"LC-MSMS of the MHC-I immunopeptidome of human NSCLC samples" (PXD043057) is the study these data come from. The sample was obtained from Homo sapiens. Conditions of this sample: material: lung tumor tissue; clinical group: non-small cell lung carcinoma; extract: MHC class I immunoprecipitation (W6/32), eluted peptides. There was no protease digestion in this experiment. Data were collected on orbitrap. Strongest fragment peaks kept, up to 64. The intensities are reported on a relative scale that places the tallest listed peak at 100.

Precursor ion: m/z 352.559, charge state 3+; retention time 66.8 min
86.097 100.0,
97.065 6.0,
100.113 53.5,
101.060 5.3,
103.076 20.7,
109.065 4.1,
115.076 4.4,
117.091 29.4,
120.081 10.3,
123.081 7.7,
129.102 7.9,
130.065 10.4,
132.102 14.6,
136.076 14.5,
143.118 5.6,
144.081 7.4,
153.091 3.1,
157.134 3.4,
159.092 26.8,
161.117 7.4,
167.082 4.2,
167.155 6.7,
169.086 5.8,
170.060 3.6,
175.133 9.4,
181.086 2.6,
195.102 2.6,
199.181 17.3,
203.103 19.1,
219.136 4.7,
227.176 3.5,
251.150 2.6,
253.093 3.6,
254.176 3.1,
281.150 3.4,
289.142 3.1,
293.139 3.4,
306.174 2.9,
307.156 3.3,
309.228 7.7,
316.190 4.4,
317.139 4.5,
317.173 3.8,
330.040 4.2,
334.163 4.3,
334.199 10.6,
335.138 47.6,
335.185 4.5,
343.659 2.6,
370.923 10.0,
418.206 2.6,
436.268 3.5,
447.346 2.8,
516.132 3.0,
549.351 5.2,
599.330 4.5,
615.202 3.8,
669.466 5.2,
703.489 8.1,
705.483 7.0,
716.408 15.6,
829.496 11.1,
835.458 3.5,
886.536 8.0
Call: LILGKLHYV
Probability: 95%
Molecular formula: C52H86N12O11 | Matched intensity: 27% | Bond coverage: 4 of 8 | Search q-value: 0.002 | Protein match: Tetratricopeptide repeat protein 7A (TTC7A, Q9ULT0) | Protein positions: 125-133 | Taxon: Homo sapiens | Observed mass: 1054.655 Da
Identified fragments: [(86.097, "immonium L/I"), (136.076, "immonium Y"), (199.181, "a2"), (227.176, "b2"), (281.150, "y2"), (418.206, "y3"), (436.268, "internal GKLH"), (716.408, "y6"), (829.496, "y7")]